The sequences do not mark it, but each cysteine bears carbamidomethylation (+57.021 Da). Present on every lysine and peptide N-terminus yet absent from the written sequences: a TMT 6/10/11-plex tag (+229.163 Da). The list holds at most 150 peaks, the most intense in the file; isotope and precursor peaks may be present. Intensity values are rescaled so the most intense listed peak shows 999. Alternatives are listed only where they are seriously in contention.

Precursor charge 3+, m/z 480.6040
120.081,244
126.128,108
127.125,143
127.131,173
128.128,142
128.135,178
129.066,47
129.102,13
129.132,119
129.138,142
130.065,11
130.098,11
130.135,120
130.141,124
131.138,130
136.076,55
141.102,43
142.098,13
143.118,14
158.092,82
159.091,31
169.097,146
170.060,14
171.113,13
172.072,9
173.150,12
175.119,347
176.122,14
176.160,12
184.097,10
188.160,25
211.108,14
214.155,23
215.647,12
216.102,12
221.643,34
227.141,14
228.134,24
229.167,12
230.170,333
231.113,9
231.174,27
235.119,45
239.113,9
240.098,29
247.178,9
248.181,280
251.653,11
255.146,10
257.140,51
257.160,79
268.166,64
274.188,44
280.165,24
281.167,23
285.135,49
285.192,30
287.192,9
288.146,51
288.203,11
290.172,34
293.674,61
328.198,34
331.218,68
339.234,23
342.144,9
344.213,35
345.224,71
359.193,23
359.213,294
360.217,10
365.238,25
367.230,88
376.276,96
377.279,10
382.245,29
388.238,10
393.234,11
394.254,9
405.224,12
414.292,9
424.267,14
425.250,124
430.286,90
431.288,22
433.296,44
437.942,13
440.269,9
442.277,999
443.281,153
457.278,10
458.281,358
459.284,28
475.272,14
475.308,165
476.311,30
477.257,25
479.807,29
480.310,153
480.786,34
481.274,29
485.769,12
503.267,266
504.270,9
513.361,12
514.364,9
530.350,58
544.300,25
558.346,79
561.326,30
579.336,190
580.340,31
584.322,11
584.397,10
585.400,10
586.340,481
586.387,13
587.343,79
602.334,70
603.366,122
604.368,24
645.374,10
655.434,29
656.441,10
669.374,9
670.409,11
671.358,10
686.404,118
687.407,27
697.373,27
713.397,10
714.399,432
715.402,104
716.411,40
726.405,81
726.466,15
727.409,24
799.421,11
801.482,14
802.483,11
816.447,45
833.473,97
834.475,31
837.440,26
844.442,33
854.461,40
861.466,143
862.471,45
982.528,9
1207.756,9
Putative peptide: EVQQFHPAVR
Chance of being right: 0.99
Modified residues: only the fixed ones | Formula: C62[13C]4H103N18[15N]O17 | Calculated monoisotopic mass: 1438.7884 Da | Intensity explained: 73% | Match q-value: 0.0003 | Source protein: Germinal-center associated nuclear protein (MCM3AP, O60318) | Residues: 823-832 | Taxon: Homo sapiens | Residues whose order the peaks leave open: none
Peak annotations: 175.119 y1, 274.188 y2, 345.224 y3, 442.277 y4, 221.643 y4^2+, 579.336 y5, 290.172 y5^2+, 726.405 y6, 854.461 y7, 982.528 y8, 359.213 b1, 458.281 b2, 586.340 b3, 714.399 b4, 861.466 b5, 158.092 y1-NH3, 257.160 y2-NH3, 328.198 y3-NH3, 424.267 y4-H2O, 425.250 y4-NH3, 837.440 y7-NH3, 440.269 b2-H2O, 697.373 b4-NH3, 844.442 b5-NH3, 331.218 a1, 430.286 a2, 558.346 a3, 686.404 a4, 833.473 a5, 141.102 int PA-CO, 143.118 int AV-CO, 169.097 int PA, 171.113 int AV, 228.134 int VQ, 235.119 int HP, 257.140 int FH-CO, 268.166 int PAV, 285.135 int FH, 405.224 int HPAV, 120.081 immonium F, 230.170 whole tag, 126.128 tag reporter, 127.125 tag reporter, 127.131 tag reporter, 128.128 tag reporter, 128.135 tag reporter, 129.132 tag reporter, 129.138 tag reporter, 130.135 tag reporter, 130.141 tag reporter, 131.138 tag reporter, 176.122 y1 iso1, 231.174 whole tag iso1, 360.217 b1 iso1, 431.288 a2 iso1, 443.281 y4 iso1, 459.284 b2 iso1, 580.340 y5 iso1, 587.343 b3 iso1, 687.407 a4 iso1, 715.402 b4 iso1, 716.411 b4 iso2, 727.409 y6 iso1, 834.475 a5 iso1, 862.471 b5 iso1

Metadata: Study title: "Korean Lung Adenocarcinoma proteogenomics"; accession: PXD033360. In terms of species, the sample is from Homo sapiens. Recorded for this sample: material: lung tissue; clinical group: never-smoker lung adenocarcinoma without EGFR or ALK alteration; extract: tryptic peptides, high-pH reversed-phase fraction, global proteome; fraction: 8. Protease for the digest: trypsin. Peptides were fragmented with HCD and the spectra were recorded on Q Exactive.